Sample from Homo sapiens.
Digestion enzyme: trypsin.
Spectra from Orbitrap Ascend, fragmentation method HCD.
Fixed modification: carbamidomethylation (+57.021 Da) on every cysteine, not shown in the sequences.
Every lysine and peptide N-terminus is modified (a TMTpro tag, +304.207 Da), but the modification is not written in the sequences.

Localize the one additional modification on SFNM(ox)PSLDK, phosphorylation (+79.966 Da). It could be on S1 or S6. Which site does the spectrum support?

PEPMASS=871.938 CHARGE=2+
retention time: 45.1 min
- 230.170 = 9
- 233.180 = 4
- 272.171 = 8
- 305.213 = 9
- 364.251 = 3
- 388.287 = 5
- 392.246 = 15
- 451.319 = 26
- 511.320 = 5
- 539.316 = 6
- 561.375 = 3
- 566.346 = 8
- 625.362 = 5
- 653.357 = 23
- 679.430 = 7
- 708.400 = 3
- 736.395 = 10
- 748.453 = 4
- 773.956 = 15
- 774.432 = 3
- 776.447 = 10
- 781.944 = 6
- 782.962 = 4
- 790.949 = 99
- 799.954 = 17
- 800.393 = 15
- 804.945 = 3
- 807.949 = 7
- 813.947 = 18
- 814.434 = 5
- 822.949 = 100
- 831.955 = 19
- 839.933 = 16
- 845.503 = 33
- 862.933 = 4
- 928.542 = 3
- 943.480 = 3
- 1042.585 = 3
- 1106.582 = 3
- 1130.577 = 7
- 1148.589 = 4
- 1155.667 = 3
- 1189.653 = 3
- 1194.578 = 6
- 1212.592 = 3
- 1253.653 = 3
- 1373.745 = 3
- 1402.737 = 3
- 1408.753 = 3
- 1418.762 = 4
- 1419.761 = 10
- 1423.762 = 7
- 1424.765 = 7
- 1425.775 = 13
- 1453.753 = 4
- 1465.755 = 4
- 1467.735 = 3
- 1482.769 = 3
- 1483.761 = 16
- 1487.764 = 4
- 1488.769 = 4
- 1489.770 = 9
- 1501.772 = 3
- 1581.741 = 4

The site that agrees with b(1) at 392.246, b(3) at 653.357 and b(4) at 800.393 is S6 and not S1. Position of the modification: S6. Written out: SFNM(ox)PS(ph)LDK.

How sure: confident, 99%
Explained peaks:
- y(1), 451.319
- y(2), 566.346
- y(3), 679.430
- y(5), 943.480
- b(1), 392.246
- b(2), 539.316
- b(3), 653.357
- b(4), 800.393
- y(4)-H3PO4, 748.453
- y(5)-H3PO4, 845.503
- y(7)-H3PO4, 1106.582
- y(8)-H3PO4, 1253.653
- b(4)-CH4SO, 736.395
- b(8)-H3PO4, 1194.578
- a(1), 364.251
- a(2), 511.320
- a(3), 625.362
- precursor-H3PO4++, 822.949
- precursor-CH4SO++, 839.933
- precursor-H2O++, 862.933
- cleaved tag, 305.213